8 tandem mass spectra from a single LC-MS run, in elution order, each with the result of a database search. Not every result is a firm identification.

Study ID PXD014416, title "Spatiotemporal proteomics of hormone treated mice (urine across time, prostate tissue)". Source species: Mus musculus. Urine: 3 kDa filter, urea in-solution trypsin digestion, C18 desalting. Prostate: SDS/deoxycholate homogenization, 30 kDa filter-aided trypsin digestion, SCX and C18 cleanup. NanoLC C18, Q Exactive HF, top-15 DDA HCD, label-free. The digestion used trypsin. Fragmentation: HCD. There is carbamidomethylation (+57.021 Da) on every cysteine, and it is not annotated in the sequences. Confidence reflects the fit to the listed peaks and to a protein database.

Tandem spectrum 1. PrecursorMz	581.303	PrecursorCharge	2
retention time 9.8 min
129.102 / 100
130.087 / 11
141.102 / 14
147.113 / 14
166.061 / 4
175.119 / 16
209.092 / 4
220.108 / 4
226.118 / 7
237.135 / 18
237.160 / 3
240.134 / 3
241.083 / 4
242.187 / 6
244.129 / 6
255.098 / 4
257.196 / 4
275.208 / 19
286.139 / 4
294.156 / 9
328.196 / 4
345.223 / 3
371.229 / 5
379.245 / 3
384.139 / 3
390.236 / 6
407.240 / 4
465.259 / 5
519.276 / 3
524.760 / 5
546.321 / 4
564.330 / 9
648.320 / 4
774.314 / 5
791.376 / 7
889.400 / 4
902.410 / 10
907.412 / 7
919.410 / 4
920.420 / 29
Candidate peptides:
  LKEE[Methyl]EEDKK - high
Mods: methylation on E4
Chemical formula: C49H84N12O20
Calculated mass: 1160.5925 Da
Matched intensity: 59%
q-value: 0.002
Source protein: Calreticulin (Calr, P14211)
Labelled peaks:
ion	m/z
y1-H2O	129.102
y1-NH3	130.087
y1	147.113
b2	242.187
y2-H2O	257.196
y2	275.208
b3	371.229
y3	390.236
y4	519.276
y8^2	524.760
y5	648.320
y6	791.376
y7-H2O	902.410
y7	920.420

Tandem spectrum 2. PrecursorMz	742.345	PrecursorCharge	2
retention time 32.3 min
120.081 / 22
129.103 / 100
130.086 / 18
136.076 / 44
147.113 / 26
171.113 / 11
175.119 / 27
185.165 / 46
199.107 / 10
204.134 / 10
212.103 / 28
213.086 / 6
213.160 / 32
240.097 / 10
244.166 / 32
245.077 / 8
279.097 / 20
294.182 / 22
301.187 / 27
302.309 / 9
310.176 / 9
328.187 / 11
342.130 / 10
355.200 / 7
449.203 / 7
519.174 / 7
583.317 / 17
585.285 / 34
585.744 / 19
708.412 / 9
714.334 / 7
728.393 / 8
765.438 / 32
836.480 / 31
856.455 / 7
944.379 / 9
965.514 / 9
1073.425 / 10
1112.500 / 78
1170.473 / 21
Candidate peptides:
  LVTPEDDEPDEPK - high
Mods: none
Chemical formula: C63H98N14O27
Calculated mass: 1482.6726 Da
Matched intensity: 44%
Labelled peaks:
ion	m/z
y1-H2O	129.103
y1-NH3	130.086
y1	147.113
a2	185.165
b2	213.160
y2	244.166
int PED	342.130
y3-H2O	355.200
y5	585.285
y10^2	585.744
y6	714.334
y8	944.379
y9	1073.425
y10	1170.473

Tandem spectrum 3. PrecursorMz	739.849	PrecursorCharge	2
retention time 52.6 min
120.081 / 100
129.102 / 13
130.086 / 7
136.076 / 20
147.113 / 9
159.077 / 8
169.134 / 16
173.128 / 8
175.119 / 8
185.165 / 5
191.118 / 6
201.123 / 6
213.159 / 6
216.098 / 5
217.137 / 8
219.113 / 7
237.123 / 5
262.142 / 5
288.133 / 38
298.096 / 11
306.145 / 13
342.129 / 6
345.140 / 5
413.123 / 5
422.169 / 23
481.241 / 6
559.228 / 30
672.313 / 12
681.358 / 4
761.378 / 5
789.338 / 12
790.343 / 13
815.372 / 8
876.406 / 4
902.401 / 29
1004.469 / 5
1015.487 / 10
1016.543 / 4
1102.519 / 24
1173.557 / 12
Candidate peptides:
  GTFASLSE[Methyl]LHCDK - high
Mods: methylation on E8
Chemical formula: C63H99N17O22S
Calculated mass: 1477.6871 Da
Matched intensity: 75%
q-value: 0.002
Labelled peaks:
ion	m/z
immonium F	120.081
y1-H2O	129.102
y1-NH3	130.086
y1	147.113
b2	159.077
int SL-CO	173.128
int FA-CO	191.118
int SL	201.123
int FA	219.113
y2	262.142
b3-H2O	288.133
int HC	298.096
b3	306.145
int HCD	413.123
y3	422.169
int SE[Methyl]LH	481.241
y4	559.228
y5	672.313
y6	815.372
y7	902.401
y8	1015.487
y9	1102.519
y10	1173.557

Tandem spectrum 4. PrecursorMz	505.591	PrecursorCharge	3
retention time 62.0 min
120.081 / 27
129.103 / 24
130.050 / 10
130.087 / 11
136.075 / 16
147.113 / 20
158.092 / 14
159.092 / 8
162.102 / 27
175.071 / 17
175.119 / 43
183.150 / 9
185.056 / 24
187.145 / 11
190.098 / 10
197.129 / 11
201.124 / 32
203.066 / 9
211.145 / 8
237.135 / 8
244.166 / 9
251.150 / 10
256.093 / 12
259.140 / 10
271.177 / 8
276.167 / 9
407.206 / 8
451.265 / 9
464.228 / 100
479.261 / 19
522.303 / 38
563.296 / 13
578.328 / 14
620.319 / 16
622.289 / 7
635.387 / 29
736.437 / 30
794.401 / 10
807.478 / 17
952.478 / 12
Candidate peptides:
  N[Deamidated]LLHVTDTGVGMTR - very high
Mods: deamidation on N1
Chemical formula: C63H107N19O22S
Calculated mass: 1513.7559 Da
Matched intensity: 46%
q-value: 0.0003
Source protein: Endoplasmin (Hsp90b1, P08113)
Labelled peaks:
ion	m/z
y1-NH3	158.092
y1	175.119
a2	201.124
int HV	237.135
int LH	251.150
y2-NH3	259.140
y2	276.167
y3	407.206
a4	451.265
y4	464.228
b4	479.261
y5	563.296
b5	578.328
y6	620.319
b7	794.401
b9	952.478

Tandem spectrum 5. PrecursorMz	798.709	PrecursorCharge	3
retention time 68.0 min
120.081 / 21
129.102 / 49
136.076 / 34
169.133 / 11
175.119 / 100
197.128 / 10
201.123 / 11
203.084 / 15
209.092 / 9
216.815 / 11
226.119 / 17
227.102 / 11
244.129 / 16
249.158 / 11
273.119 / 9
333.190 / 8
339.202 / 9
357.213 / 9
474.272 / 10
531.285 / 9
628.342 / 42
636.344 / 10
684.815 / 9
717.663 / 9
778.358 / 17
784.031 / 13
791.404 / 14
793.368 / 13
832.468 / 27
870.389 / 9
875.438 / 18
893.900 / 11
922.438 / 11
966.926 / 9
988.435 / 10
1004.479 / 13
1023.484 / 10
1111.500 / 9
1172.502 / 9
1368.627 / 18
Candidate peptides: no peptide assigned

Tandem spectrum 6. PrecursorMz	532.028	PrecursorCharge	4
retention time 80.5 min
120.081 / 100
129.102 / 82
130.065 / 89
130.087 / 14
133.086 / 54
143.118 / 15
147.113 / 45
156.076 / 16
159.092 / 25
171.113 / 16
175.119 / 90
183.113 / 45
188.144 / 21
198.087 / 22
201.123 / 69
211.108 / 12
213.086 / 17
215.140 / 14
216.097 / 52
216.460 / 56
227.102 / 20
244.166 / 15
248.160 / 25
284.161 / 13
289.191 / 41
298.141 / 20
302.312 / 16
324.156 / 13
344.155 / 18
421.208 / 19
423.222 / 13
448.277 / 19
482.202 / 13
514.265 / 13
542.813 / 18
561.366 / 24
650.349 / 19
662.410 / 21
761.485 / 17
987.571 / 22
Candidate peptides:
  EVSQPDWTPPPEVTLSLTK as its M+1 isotope - high
Mods: none
Chemical formula: C96H150N22O32
Calculated mass: 2123.0787 Da
Matched intensity: 37%
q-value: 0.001
Source protein: Protein disulfide-isomerase A4 (Pdia4, P08003)
Labelled peaks:
ion	m/z
y1-H2O	129.102
y1-NH3	130.087
y1	147.113
immonium W	159.092
a2	201.123
b2-H2O	211.108
y2	248.160
b3-H2O	298.141
int PPE	324.156
int PPPE	421.208
int PPEV	423.222
y4	448.277
y10^2	542.813
y5	561.366
y6	662.410
y7	761.485
y9	987.571

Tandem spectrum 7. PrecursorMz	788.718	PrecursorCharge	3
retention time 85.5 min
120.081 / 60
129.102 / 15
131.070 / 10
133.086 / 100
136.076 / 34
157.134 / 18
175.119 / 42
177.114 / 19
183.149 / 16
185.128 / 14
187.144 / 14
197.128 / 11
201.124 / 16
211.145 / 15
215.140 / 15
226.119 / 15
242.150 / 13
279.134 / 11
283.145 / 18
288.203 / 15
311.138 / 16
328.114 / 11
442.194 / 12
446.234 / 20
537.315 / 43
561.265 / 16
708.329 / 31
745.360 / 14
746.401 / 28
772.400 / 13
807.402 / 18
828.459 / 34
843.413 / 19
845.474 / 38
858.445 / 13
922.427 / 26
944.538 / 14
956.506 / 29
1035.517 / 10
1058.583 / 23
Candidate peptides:
  QAPQ[Ammonia-loss]TVHLPSGETLDVFDAAER - very low
  Q[Ammonia-loss]APQTVHLPSGETLDVFDAAER - very low
Localization is not certain.
Labelled peaks (top candidate):
ion	m/z
immonium F	120.081
y1	175.119
y4	446.234
y5	561.265
y6	708.329
b7	745.360
y7	807.402
b8	858.445
y8	922.427
y9	1035.517

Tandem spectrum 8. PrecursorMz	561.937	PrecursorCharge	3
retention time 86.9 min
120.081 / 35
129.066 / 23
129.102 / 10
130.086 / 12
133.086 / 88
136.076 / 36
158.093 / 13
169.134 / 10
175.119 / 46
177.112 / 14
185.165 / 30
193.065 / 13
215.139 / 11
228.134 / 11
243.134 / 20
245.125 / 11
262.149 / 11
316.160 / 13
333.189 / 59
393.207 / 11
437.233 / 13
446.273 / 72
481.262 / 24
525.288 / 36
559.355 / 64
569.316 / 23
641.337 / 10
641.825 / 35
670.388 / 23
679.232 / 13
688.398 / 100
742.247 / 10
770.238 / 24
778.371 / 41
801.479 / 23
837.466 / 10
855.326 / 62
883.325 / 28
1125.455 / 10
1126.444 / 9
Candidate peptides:
  GAGTDEGCLIEILASR + a sodium ion in place of a proton (+21.982 Da) (site open) - high
Source protein: Annexin A4 (Anxa4, P97429)
Labelled peaks:
ion	m/z
b2	129.066
a3	158.093
y1	175.119
int IE-CO	215.139
int IE	243.134
y2-NH3	245.125
y2	262.149
y3-NH3	316.160
y3	333.189
y4	446.273
y5	559.355
y11^2	641.825
y6-H2O	670.388
y6	688.398
a8	742.247
b8	770.238
y14^2	778.371
y7	801.479
a9	855.326
b9	883.325
b11	1125.455